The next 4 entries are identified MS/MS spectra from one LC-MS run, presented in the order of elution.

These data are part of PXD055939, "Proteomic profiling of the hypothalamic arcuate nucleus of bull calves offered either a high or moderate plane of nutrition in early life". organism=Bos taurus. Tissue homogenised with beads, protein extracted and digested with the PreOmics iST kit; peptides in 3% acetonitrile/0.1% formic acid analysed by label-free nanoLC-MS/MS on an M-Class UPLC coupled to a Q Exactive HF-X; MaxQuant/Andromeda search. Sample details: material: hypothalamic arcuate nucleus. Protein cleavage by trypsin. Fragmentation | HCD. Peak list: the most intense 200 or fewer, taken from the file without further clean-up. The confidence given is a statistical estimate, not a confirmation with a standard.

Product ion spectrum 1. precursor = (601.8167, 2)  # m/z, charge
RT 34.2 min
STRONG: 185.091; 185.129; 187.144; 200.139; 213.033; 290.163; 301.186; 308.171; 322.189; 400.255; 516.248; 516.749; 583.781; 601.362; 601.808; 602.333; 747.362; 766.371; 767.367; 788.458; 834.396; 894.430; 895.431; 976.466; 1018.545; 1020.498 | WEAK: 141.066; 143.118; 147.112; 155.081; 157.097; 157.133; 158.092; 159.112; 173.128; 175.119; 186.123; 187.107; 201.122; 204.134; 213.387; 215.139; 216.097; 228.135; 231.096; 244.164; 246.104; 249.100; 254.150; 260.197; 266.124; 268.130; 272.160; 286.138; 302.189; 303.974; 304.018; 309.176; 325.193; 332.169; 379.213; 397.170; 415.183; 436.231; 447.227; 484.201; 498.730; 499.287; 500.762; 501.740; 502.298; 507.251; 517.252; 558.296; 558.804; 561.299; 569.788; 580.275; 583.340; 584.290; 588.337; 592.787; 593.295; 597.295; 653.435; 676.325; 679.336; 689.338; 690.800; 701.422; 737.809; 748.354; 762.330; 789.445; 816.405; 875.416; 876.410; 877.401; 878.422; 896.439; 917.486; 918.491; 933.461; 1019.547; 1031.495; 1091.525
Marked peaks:
147.112: y1
157.097: a2
185.091: b2
186.123: y2-H2O
187.107: y2-NH3
204.134: y2
268.130: b3-H2O
286.138: b3
397.170: b4-H2O
400.255: y4
415.183: b4
484.201: b5-H2O
500.762: y10-H2O++
558.296: y11++
588.337: y6
597.295: b6-H2O
701.422: y7
788.458: y8
917.486: y9
1018.545: y10
1019.547: y10 M+1
What it could be:
1) SPTESISTPVGK: very high
Mods: none | Elemental formula: C51H87N13O20
Likely also present: LASVSADTDVAR, 2+, precursor 602.81. Ions: y1 175.119, b2 185.129, b3 272.160, y5 561.299, y6 676.325, y7 747.362, y8 834.396, y9 933.461, y10 1020.498, y11 1091.525

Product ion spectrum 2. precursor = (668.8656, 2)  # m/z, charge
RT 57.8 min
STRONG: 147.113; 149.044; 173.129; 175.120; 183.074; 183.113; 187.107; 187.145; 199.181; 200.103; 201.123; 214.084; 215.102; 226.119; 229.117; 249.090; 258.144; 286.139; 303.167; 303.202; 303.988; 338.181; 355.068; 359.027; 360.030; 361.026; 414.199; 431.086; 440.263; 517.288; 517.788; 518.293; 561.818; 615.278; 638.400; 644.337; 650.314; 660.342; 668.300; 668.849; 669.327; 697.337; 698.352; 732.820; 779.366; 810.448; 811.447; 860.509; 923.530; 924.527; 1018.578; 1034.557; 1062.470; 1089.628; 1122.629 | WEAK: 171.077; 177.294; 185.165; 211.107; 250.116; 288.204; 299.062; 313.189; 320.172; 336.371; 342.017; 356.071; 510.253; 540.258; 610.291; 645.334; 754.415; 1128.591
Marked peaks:
147.113: y1
187.107: a2
200.103: int(AQ)
215.102: b2
258.144: a3
286.139: b3
303.202: y3
313.189: int(AQL)
414.199: b4
440.263: y4
510.253: b5-NH3
517.288: y10-H2O++
517.788: y10-NH3++
518.293: y10-NH3++ M+1
561.818: y11++
638.400: y6
810.448: y8
811.447: y8 M+1
923.530: y9
924.527: y9 M+1
1034.557: y10-NH3
1122.629: y11
What it could be:
1) DVAQLGDVVHGVK: very high
Mods: none | Elemental formula: C58H97N17O19

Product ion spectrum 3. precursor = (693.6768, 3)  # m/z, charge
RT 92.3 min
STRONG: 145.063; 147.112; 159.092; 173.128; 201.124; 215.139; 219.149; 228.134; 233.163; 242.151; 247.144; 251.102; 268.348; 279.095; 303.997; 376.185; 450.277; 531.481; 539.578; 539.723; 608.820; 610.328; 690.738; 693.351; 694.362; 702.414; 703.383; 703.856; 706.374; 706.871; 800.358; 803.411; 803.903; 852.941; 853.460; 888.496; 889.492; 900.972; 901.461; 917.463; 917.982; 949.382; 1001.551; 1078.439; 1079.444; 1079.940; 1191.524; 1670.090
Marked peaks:
147.112: y1
159.092: imm(W)
251.102: a2
279.095: b2
539.723: b9++
702.414: y6
888.496: y7
900.972: y15++
949.382: b8
1078.439: b9
1079.444: b9 M+1
1191.524: b10
What it could be:
1) DYADREAQELWSQLQVK: high
Mods: none | Elemental formula: C91H139N25O31

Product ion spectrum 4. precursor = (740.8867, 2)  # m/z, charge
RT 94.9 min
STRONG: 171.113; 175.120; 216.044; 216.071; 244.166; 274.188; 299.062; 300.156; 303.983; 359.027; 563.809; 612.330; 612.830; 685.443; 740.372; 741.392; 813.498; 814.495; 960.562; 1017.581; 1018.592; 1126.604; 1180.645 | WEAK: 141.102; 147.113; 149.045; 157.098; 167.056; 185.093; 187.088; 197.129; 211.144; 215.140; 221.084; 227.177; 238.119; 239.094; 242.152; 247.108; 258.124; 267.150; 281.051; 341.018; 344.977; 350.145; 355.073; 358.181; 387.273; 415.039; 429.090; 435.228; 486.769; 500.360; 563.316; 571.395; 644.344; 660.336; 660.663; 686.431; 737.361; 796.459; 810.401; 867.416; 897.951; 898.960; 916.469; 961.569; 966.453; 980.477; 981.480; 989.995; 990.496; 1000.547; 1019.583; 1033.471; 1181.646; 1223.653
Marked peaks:
147.113: y1
244.166: y2
258.124: b2
563.809: y10++
612.330: y11++
612.830: y11++ M+1
916.469: y8
1126.604: y10
1223.653: y11
What it could be:
1) AWPPILDTDDLPK: high
Mods: none | Elemental formula: C69H105N15O21
Likely also present: LGEYGFQNALIVR, 2+, precursor 740.40. Ions: b2 171.113, y1 175.120, y2 274.188, b3 300.156, y3 387.273, y4 500.360, y5 571.395, y7 813.498, y8 960.562, y9 1017.581, y10 1180.645